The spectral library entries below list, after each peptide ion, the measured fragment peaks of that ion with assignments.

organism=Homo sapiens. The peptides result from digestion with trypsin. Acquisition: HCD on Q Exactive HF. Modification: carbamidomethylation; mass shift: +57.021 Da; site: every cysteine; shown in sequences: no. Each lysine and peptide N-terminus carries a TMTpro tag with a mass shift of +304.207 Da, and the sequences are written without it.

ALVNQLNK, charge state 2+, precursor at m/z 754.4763
    Mz=110.072 i=19
    Mz=173.150 i=11
    Mz=179.170 i=12
    Mz=213.167 i=9
    Mz=213.179 i=7
    Mz=230.171 i=59
    Mz=232.177 i=8
    Mz=233.181 i=46
    Mz=243.109 i=6 id=NQ internal
    Mz=305.215 i=65 id=cleaved tag
    Mz=348.257 i=29 id=a_1
    Mz=376.252 i=100 id=b_1
    Mz=388.288 i=33
    Mz=392.247 i=11
    Mz=418.299 i=8
    Mz=451.321 i=92 id=y_1
    Mz=461.340 i=10 id=a_2
    Mz=489.336 i=85 id=b_2
    Mz=493.296 i=9
    Mz=508.343 i=9
    Mz=522.358 i=11
    Mz=538.353 i=6
    Mz=548.377 i=9
    Mz=560.411 i=12 id=a_3
    Mz=564.407 i=8
    Mz=565.364 i=66 id=y_2
    Mz=588.405 i=62 id=b_3
    Mz=606.377 i=9
    Mz=678.448 i=36 id=y_3
    Mz=702.449 i=33 id=b_4
    Mz=706.445 i=11
    Mz=719.475 i=12
    Mz=722.937 i=26
    Mz=745.466 i=6 id=prec-H2O++
    Mz=745.965 i=27 id=prec-NH3++
    Mz=765.435 i=6
    Mz=789.482 i=9 id=y_4-NH3
    Mz=802.513 i=7 id=a_5
    Mz=806.506 i=19 id=y_4
    Mz=814.484 i=6
    Mz=830.507 i=49 id=b_5
    Mz=901.519 i=6
    Mz=902.523 i=11
    Mz=903.524 i=12 id=y_5-NH3
    Mz=920.551 i=42 id=y_5
    Mz=943.595 i=31 id=b_6
    Mz=1019.619 i=24 id=y_6
    Mz=1057.644 i=16 id=b_7
    Mz=1075.651 i=8
    Mz=1115.657 i=6
    Mz=1132.705 i=18 id=y_7
    Mz=1203.750 i=10
    Mz=1278.792 i=8
    Mz=1279.776 i=6
    Mz=1283.735 i=10
    Mz=1289.749 i=7
    Mz=1329.790 i=18
    Mz=1335.806 i=26
    Mz=1346.814 i=73
    Mz=1347.807 i=93
    Mz=1348.793 i=32
    Mz=1349.757 i=14
    Mz=1351.774 i=16
    Mz=1352.827 i=94
Estimated confidence: high, 99%

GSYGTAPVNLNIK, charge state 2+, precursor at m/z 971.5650
    Mz=179.170 i=9
    Mz=228.135 i=5 id=NL internal
    Mz=230.170 i=9
    Mz=232.177 i=6
    Mz=233.181 i=46
    Mz=305.215 i=23 id=cleaved tag
    Mz=311.172 i=13 id=PVN internal
    Mz=362.236 i=18 id=b_1
    Mz=388.288 i=12
    Mz=421.273 i=6 id=a_2
    Mz=424.256 i=6 id=PVNL internal
    Mz=449.268 i=25 id=b_2
    Mz=450.316 i=4
    Mz=451.321 i=97 id=y_1
    Mz=461.305 i=4
    Mz=521.272 i=6
    Mz=538.299 i=8 id=PVNLN internal
    Mz=564.405 i=35 id=y_2
    Mz=584.337 i=13 id=a_3
    Mz=612.332 i=24 id=b_3
    Mz=632.846 i=4
    Mz=651.385 i=8 id=PVNLNI internal
    Mz=661.422 i=4 id=y_3-NH3
    Mz=669.353 i=22 id=b_4
    Mz=678.448 i=45 id=y_3
    Mz=726.370 i=7
    Mz=742.407 i=14 id=a_5
    Mz=744.438 i=4
    Mz=752.390 i=9 id=b_5-H2O
    Mz=770.402 i=58 id=b_5
    Mz=791.532 i=21 id=y_4
    Mz=797.413 i=7
    Mz=813.444 i=17 id=a_6
    Mz=823.428 i=22 id=b_6-H2O
    Mz=841.439 i=100 id=b_6
    Mz=869.524 i=4
    Mz=888.550 i=4 id=y_5-NH3
    Mz=905.576 i=26 id=y_5
    Mz=938.493 i=5 id=b_7
    Mz=939.514 i=6
    Mz=940.562 i=12
    Mz=941.562 i=13
    Mz=962.566 i=8 id=prec-H2O++
    Mz=963.058 i=22 id=prec-NH3++
    Mz=1009.570 i=7 id=a_8
    Mz=1015.616 i=5
    Mz=1037.561 i=22 id=b_8
    Mz=1084.671 i=8 id=y_7-NH3
    Mz=1101.697 i=61 id=y_7
    Mz=1151.604 i=21 id=b_9
    Mz=1172.735 i=13 id=y_8
    Mz=1264.688 i=14 id=b_10
    Mz=1273.781 i=4 id=y_9
    Mz=1330.818 i=7
    Mz=1378.731 i=16 id=b_11
    Mz=1491.815 i=11 id=b_12
    Mz=1493.872 i=4 id=y_11
    Mz=1620.878 i=3
    Mz=1709.958 i=5
    Mz=1762.987 i=5
    Mz=1763.974 i=15
    Mz=1780.993 i=52
    Mz=1781.995 i=66
    Mz=1785.007 i=6
Estimated confidence: high, 99%

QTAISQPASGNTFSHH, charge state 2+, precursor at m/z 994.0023
    Mz=110.072 i=100 id=Imm-H
    Mz=156.077 i=86 id=y_1
    Mz=179.093 i=4
    Mz=197.104 i=10 id=SH-CO internal
    Mz=215.308 i=5
    Mz=216.098 i=7 id=SQ internal
    Mz=225.098 i=17 id=SH internal
    Mz=230.170 i=11
    Mz=233.180 i=7
    Mz=243.109 i=8
    Mz=256.129 i=5 id=PAS internal
    Mz=275.125 i=51 id=y_2-H2O
    Mz=293.136 i=23 id=y_2
    Mz=305.215 i=12 id=cleaved tag
    Mz=322.241 i=5
    Mz=359.725 i=4
    Mz=360.152 i=4 id=SGNT internal
    Mz=380.168 i=17 id=y_3
    Mz=405.279 i=12 id=a_1
    Mz=427.192 i=8 id=PASGN internal
    Mz=433.274 i=55 id=b_1
    Mz=506.327 i=6 id=a_2
    Mz=510.231 i=10
    Mz=516.309 i=4 id=b_2-H2O
    Mz=527.236 i=11 id=y_4
    Mz=534.321 i=29 id=b_2
    Mz=561.332 i=4
    Mz=577.366 i=9 id=a_3
    Mz=587.348 i=8 id=b_3-H2O
    Mz=605.359 i=69 id=b_3
    Mz=628.284 i=8 id=y_5
    Mz=690.448 i=11 id=a_4
    Mz=718.443 i=64 id=b_4
    Mz=742.326 i=4 id=y_6
    Mz=744.334 i=5
    Mz=745.323 i=4
    Mz=762.343 i=4
    Mz=787.464 i=10 id=b_5-H2O
    Mz=799.348 i=7 id=y_7
    Mz=804.485 i=5
    Mz=805.475 i=35 id=b_5
    Mz=822.502 i=14
    Mz=871.408 i=7
    Mz=881.391 i=5
    Mz=886.381 i=12 id=y_8
    Mz=899.401 i=12
    Mz=905.539 i=11 id=a_6
    Mz=915.524 i=31 id=b_6-H2O
    Mz=917.415 i=11
    Mz=925.473 i=4
    Mz=933.535 i=65 id=b_6
    Mz=1036.467 i=8 id=y_10-H2O
    Mz=1037.455 i=5 id=y_10-NH3
    Mz=1054.471 i=37 id=y_10
    Mz=1101.625 i=12 id=b_8
    Mz=1165.505 i=6 id=y_11-NH3
    Mz=1188.664 i=6 id=b_9
    Mz=1269.560 i=11 id=y_12
    Mz=1382.649 i=4 id=y_13
    Mz=1554.743 i=5 id=y_15
    Mz=1676.846 i=4 id=b_14-H2O
    Mz=1677.825 i=4
    Mz=1826.865 i=8
    Mz=1831.884 i=6
Estimated confidence: high, 99%

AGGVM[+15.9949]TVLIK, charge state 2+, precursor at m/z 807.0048
    Mz=101.072 i=11
    Mz=110.072 i=45
    Mz=120.081 i=19
    Mz=136.076 i=33
    Mz=138.055 i=10
    Mz=156.077 i=12
    Mz=159.092 i=10
    Mz=173.150 i=6
    Mz=175.119 i=14
    Mz=179.170 i=8
    Mz=183.150 i=6
    Mz=213.278 i=13
    Mz=230.171 i=38
    Mz=232.141 i=11
    Mz=232.177 i=10
    Mz=233.181 i=28
    Mz=305.215 i=41 id=cleaved tag
    Mz=323.225 i=21
    Mz=348.257 i=13 id=a_1
    Mz=376.252 i=38 id=b_1
    Mz=376.288 i=10
    Mz=388.289 i=9
    Mz=404.284 i=21
    Mz=433.275 i=13 id=b_2
    Mz=451.321 i=96 id=y_1
    Mz=463.283 i=9
    Mz=490.296 i=19 id=b_3
    Mz=508.344 i=9
    Mz=561.369 i=46 id=a_4
    Mz=564.405 i=39 id=y_2
    Mz=576.368 i=8
    Mz=589.364 i=41 id=b_4
    Mz=672.402 i=11 id=b_5-CH4SO
    Mz=677.490 i=42 id=y_3
    Mz=704.425 i=15
    Mz=736.403 i=7 id=b_5
    Mz=755.442 i=5
    Mz=773.449 i=17 id=b_6-CH4SO
    Mz=775.004 i=100 id=prec-CH4SO++
    Mz=776.558 i=17 id=y_4
    Mz=799.495 i=5
    Mz=819.440 i=5 id=b_6-H2O
    Mz=837.448 i=14 id=b_6
    Mz=854.506 i=10
    Mz=860.582 i=6 id=y_5-NH3
    Mz=872.520 i=25 id=b_7-CH4SO
    Mz=877.607 i=15 id=y_5
    Mz=908.520 i=6 id=a_7
    Mz=936.515 i=15 id=b_7
    Mz=960.643 i=13 id=y_6-CH4SO
    Mz=985.603 i=31 id=b_8-CH4SO
    Mz=1049.601 i=22 id=b_8
    Mz=1098.689 i=20 id=b_9-CH4SO
    Mz=1162.689 i=9 id=b_9
    Mz=1173.754 i=10 id=y_9-CH4SO
    Mz=1387.866 i=15
    Mz=1388.864 i=38
    Mz=1392.876 i=8
    Mz=1393.884 i=31
    Mz=1394.882 i=36
    Mz=1451.865 i=7
    Mz=1452.858 i=15
    Mz=1457.884 i=10
    Mz=1458.874 i=14
Estimated confidence: high, 99%